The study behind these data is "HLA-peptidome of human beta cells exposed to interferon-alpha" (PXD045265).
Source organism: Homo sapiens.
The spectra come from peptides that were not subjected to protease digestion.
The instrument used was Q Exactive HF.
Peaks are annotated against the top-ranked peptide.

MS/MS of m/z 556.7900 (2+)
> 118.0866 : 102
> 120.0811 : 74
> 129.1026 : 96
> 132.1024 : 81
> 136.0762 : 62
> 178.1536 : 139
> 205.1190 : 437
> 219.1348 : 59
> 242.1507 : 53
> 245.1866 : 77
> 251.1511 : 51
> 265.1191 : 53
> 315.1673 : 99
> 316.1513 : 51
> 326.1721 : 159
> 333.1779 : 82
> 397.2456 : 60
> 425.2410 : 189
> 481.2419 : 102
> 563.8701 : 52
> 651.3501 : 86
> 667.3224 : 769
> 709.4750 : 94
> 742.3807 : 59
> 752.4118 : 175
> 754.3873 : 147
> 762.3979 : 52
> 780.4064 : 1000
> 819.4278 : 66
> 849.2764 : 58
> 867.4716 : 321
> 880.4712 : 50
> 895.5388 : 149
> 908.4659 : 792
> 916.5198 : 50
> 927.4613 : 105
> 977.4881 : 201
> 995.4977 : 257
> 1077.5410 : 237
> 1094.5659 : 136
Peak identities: 118.0866 is y1 +V, 205.1190 is y2 +S, 333.1779 is y3 +Q, 251.1511 is b2 +HL, 481.2419 is b4 +TE, 667.3224 is b5 +W, 780.4064 is b6 +L, 908.4659 is b7 +Q, 995.4977 is b8 +S, 315.1673 is y3-H2O, 316.1513 is y3-NH3, 762.3979 is b6-H2O, 977.4881 is b8-H2O, 752.4118 is a6, 880.4712 is a7, 242.1507 is internal LQ
Likeliest peptide: HLTEWLQSV 0.99
Modifications: none | Matched intensity: 62% | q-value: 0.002 | Protein: Probable ATP-dependent RNA helicase DDX60 (DDX60, Q8IY21) | Organism: Homo sapiens